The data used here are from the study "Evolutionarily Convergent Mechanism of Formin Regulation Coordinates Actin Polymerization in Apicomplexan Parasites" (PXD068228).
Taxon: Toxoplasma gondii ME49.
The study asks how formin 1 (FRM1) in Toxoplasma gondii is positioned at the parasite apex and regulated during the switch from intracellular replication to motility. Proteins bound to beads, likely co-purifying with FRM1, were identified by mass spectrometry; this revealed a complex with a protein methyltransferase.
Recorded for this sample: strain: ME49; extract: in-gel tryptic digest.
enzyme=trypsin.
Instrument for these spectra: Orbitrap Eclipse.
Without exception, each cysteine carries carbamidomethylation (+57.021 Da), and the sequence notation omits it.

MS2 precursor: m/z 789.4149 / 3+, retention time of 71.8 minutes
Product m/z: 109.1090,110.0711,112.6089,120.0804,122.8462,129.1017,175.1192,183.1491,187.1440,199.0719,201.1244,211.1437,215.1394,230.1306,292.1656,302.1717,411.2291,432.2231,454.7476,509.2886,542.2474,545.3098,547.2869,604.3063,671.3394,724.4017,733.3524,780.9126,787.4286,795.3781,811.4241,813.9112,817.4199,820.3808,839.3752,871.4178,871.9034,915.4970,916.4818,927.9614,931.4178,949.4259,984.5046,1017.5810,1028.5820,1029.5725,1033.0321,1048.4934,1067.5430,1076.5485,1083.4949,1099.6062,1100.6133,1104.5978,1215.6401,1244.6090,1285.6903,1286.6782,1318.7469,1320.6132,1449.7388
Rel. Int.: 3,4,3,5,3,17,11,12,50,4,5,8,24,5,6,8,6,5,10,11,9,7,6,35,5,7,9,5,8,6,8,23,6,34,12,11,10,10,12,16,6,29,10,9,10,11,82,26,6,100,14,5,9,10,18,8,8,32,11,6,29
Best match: TLSPLLDREPPVVESEGSVGER
How sure: 0.99
Other possibilities: none found
Mods: none
Elemental formula: C101H168N28O37
Mass error: +4.4 ppm
Intensity explained: 63%
Bond coverage: 15 of 21
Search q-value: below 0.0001
Protein match: Cysteine repeat modular protein B (TGRH88_015880, A0A7J6KC99)
Location: 7449-7470
Protein's organism: Toxoplasma gondii
Order not fixed by the main ion series: T1-L2, R8-E9, P11-V12, S18-E21
Peak annotations:
y1: 175.1192
y5: 547.2869
y6: 604.3063
y7: 733.3524
y8: 820.3808
y9: 949.4259
y10: 1048.4934
y12: 1244.6090
y13^2: 671.3394
y15^2: 813.9112
y16^2: 871.4178
y17^2: 927.9614
y18^2: 984.5046
y19^2: 1033.0321
y20^2: 1076.5485
b2: 215.1394
b3: 302.1717
b12: 1318.7469
y9-18: 931.4178
y20-18^2: 1067.5430
b10-18: 1104.5978
a2: 187.1440
PL-28 internal: 183.1491
LS internal: 201.1244
PL internal: 211.1437
PLLDRE internal: 724.4017